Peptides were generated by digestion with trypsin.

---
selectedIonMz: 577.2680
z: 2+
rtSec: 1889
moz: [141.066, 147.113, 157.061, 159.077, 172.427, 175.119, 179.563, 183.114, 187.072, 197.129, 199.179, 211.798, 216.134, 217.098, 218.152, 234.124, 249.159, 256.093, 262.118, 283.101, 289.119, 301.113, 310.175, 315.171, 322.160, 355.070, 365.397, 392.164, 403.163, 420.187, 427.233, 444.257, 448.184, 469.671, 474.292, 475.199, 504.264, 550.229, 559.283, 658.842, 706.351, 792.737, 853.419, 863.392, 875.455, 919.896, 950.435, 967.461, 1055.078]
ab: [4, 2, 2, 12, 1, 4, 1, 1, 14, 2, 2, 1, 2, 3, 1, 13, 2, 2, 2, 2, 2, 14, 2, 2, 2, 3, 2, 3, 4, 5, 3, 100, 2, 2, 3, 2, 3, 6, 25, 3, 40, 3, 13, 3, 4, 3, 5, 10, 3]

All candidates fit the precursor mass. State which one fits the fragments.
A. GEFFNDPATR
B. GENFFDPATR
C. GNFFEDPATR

B - GENFFDPATR. The b and y ions that match come to 5 for A, 9 for B and 3 for C.

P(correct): 99%
Fragment matches:
mz,ion
159.077,a2
175.119,y1
187.072,b2
234.124,internal NF-CO
262.118,internal NF
283.101,b3-H2O
301.113,b3
420.187,a4
427.233,y4-NH3
444.257,y4
448.184,b4
559.283,y5
706.351,y6
853.419,y7
950.435,y8-NH3
967.461,y8